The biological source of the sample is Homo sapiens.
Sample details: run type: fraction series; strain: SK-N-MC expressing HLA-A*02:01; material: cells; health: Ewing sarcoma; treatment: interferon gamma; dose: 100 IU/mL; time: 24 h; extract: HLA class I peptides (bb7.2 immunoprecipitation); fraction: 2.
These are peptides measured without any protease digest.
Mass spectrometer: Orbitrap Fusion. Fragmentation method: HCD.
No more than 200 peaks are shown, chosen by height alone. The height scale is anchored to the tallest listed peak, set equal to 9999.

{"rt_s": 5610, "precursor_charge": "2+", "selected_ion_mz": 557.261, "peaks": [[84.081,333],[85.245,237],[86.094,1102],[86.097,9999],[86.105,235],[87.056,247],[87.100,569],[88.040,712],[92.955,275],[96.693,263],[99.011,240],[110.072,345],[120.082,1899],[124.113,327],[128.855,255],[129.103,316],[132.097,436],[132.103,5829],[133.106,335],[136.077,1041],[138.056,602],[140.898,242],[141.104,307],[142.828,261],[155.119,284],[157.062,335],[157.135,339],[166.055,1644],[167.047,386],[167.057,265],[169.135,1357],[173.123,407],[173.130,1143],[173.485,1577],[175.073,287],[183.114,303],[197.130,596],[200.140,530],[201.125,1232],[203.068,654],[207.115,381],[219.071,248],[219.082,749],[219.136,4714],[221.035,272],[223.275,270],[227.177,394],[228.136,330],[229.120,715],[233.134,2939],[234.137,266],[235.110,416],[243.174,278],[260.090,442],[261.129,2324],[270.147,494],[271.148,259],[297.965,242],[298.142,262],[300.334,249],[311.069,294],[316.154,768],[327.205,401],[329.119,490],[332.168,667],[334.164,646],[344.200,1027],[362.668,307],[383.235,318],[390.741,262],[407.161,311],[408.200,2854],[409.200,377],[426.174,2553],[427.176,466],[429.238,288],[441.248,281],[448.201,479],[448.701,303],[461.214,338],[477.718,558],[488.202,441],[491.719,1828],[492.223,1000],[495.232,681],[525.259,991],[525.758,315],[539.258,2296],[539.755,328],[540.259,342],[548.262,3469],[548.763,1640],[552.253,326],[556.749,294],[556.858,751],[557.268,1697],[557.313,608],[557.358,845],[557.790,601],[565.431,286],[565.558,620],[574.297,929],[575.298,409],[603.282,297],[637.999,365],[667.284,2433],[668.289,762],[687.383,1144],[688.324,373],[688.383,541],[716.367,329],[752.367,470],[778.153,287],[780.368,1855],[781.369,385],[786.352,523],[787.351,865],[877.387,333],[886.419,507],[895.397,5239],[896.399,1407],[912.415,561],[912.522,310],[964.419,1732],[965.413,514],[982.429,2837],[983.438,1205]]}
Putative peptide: M(ox)LFSGDLDSL
Confidence: 99%
Calculated mass: 1112.5060 Da; Bond coverage: 8 of 9; Protein match: Cystine/glutamate transporter (SLC7A11, Q9UPY5); Observed mass: 1112.507 Da; Order taken from the database: M1-L2
Matched peaks:
86.097 → imm. L/I
87.100 → imm. L/I 13C
88.040 → imm. D
120.082 → imm. F
132.103 → y1
133.106 → y1 13C
175.073 → internal DS-CO
197.130 → b2-CH4SO
201.125 → y2-H2O
203.068 → internal DS
207.115 → internal FS-CO
219.136 → y2
229.120 → internal DL
233.134 → a2
234.137 → a2 13C
235.110 → internal FS
260.090 → internal SGD
261.129 → b2
316.154 → y3-H2O
334.164 → y3
344.200 → b3-CH4SO
407.161 → internal FSGD
408.200 → b3
409.200 → b3 13C
429.238 → y4-H2O
495.232 → b4
548.262 → p-H2O(2+)
548.763 → p-H2O(2+) 13C
552.253 → b5
557.268 → p(2+)
603.282 → b6-CH4SO
667.284 → b6
668.289 → b6 13C
688.324 → y7-H2O
716.367 → b7-CH4SO
752.367 → a7
780.368 → b7
781.369 → b7 13C
877.387 → b8-H2O
895.397 → b8
896.399 → b8 13C
964.419 → b9-H2O
982.429 → b9
983.438 → b9 13C